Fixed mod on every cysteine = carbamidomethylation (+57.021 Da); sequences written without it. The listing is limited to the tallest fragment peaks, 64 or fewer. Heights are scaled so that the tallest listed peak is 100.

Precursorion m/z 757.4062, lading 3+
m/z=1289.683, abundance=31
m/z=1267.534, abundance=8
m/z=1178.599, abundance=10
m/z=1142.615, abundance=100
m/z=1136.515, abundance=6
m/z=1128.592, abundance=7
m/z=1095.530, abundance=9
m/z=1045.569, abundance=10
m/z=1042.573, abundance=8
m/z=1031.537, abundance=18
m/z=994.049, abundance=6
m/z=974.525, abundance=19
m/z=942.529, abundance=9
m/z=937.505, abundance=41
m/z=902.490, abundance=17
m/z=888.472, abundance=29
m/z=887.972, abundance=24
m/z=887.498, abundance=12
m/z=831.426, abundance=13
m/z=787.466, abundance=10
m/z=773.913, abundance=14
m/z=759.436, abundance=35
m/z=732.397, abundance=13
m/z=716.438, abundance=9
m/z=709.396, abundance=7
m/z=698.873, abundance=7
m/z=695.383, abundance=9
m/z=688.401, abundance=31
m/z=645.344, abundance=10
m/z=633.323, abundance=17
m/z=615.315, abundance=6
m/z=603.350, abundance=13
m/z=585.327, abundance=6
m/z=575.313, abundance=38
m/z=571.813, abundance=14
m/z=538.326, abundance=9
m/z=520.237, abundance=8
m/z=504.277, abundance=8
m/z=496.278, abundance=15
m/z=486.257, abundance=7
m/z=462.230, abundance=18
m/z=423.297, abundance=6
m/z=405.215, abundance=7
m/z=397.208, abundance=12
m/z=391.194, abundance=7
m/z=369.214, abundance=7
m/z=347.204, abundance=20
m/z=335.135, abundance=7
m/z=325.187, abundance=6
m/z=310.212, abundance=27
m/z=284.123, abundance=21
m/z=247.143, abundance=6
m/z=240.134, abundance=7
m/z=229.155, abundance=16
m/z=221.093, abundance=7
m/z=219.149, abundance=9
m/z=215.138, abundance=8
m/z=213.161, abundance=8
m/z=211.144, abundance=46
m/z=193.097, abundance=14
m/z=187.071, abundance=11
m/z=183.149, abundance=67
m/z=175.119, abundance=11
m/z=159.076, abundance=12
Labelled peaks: 175.119 = y1 | 347.204 = y3 | 462.230 = y4 | 575.313 = y5 | 688.401 = y6 | 759.436 = y7 | 887.498 = y8 | 974.525 = y9 | 1045.569 = y10 | 1142.615 = y11 | 571.813 = y11(2+) | 1289.683 = y12 | 645.344 = y12(2+) | 709.396 = y13(2+) | 773.913 = y14(2+) | 831.426 = y15(2+) | 887.972 = y16(2+) | 937.505 = y17(2+) | 994.049 = y18(2+) | 1042.573 = y19(2+) | 695.383 = y19(3+) | 187.071 = b2 | 284.123 = b3 | 397.208 = b4 | 496.278 = b5 | 1128.592 = b10 | 159.076 = a2 | 369.214 = a4 | 183.149 = internal-PI-CO | 211.144 = internal-PI | 213.161 = internal-IV | 310.212 = internal-PIV | 405.215 = internal-EKF | 423.297 = internal-PIVL | 486.257 = internal-LDEK | 520.237 = internal-DEKF | 538.326 = internal-PIVLD | 888.472 = y16(2+) iso1
Candidate: GEPIVLDEKFPASQAIIDTAR - almost certain, 99%
PTMs: none; Theoretical neutral mass: 2269.1954 Da; Mass error: +0.6 ppm; Bond coverage: 18 of 20; From protein: Septum site-determining protein MinD (minD2, O67033); Protein positions: 217-237; Taxon: Aquifex aeolicus; Order not shown by the fragments: G1-E2, T19-A20
Probable co-eluting peptide: GYNFEDAIVISER (2+, m/z 756.87): 221.093 = b2 | 335.135 = b3 | 391.194 = y3 | 504.277 = y4 | 787.466 = y7 | 902.490 = y8 | 1031.537 = y9 | 1178.599 = y10

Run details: Derived from Aquifex aeolicus. Shotgun proteomic profiling of the chemolithoautotrophic hyperthermophile Aquifex aeolicus grown on hydrogen, thiosulfate and CO2, to check which carbon fixation enzymes (reverse TCA cycle, putative Wood-Ljungdahl-like pathway) are produced. These two runs are duplicate total-protein extracts prepared with the S-Trap method; there is no experimental contrast. The sample: strain: VF5; material: cells; medium: SME mineral medium with thiosulfate under H2/CO2; time: late exponential phase; extract: total protein extract (5% SDS), S-Trap digestion. Digestion of the proteins employed trypsin. Spectra were acquired by HCD fragmentation; the instrument was Q Exactive.